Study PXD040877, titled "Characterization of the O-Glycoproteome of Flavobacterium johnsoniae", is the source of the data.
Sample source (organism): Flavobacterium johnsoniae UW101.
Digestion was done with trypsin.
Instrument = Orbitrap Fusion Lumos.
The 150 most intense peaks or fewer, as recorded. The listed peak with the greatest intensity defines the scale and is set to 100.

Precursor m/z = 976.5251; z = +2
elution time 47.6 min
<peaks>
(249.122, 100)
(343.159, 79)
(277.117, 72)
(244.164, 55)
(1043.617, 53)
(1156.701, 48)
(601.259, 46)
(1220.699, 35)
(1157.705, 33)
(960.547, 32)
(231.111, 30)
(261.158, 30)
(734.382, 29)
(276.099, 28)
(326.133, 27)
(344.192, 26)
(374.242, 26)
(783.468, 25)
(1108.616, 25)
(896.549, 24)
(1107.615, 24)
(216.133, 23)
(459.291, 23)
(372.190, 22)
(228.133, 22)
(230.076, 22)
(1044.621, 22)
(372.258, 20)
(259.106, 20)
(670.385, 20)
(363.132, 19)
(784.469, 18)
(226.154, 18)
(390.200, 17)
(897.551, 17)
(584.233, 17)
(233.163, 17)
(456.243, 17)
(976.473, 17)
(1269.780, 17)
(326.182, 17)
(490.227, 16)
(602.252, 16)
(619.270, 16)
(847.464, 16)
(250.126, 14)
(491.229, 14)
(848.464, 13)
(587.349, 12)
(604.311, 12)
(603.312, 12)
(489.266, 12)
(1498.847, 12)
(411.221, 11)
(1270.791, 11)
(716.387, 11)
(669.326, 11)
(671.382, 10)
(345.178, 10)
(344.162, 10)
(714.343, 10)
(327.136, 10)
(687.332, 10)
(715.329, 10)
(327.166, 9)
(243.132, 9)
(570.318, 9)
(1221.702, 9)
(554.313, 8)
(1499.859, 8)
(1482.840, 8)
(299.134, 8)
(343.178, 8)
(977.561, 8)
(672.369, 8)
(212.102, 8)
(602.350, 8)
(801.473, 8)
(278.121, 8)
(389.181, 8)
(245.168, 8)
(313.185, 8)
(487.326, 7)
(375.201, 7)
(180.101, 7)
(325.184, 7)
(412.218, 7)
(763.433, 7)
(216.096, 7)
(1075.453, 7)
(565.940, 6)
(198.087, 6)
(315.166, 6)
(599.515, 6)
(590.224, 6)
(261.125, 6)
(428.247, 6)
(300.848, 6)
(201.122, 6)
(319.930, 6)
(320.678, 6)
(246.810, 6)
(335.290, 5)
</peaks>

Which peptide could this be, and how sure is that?
EFLNDILFLIM[+15.9949]QSKPK (prob. 99%)

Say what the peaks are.
244.164: y2 | 372.258: y3 | 459.291: y4 | 587.349: y5 | 734.382: y6 | 847.464: y7 | 960.547: y8 | 1107.615: y9 | 554.313: y9++ | 1220.699: y10 | 277.117: b2 | 390.200: b3 | 619.270: b5 | 226.154: y2-H2O | 570.318: y5-NH3 | 670.385: y6-CH4SO | 783.468: y7-CH4SO | 896.549: y8-CH4SO | 1043.617: y9-CH4SO | 1156.701: y10-CH4SO | 1269.780: y11-CH4SO | 1498.847: y13-CH4SO | 259.106: b2-H2O | 372.190: b3-H2O | 601.259: b5-H2O | 714.343: b6-H2O | 715.329: b6-NH3 | 249.122: a2 | 313.185: internal SKP | 326.182: internal QSK-H2O | 343.159: internal LND | 344.192: internal QSK | 363.132: internal M[+15.9949]QS | 374.242: internal ILF | 375.201: internal FLN | 389.181: internal IM[+15.9949]Q | 456.243: internal LNDI | 487.326: internal ILFL | 489.266: internal DILF | 490.227: internal FLND | 491.229: internal M[+15.9949]QSK | 245.168: y2 13C | 250.126: a2 13C | 278.121: b2 13C | 344.162: internal LND 13C | 671.382: y6-CH4SO 13C | 784.469: y7-CH4SO 13C | 848.464: y7 13C | 897.551: y8-CH4SO 13C | 1044.621: y9-CH4SO 13C | 1108.616: y9 13C | 1157.705: y10-CH4SO 13C | 1221.702: y10 13C | 1270.791: y11-CH4SO 13C | 1499.859: y13-CH4SO 13C

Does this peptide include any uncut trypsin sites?
No site was missed.

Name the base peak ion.
mz=249.122; ion=a2; description=the first 2 residues (EF), charge 1+, minus CO

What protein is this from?
Uncharacterized protein (Fjoh_3663, A5FDP2), residues 36 to 51.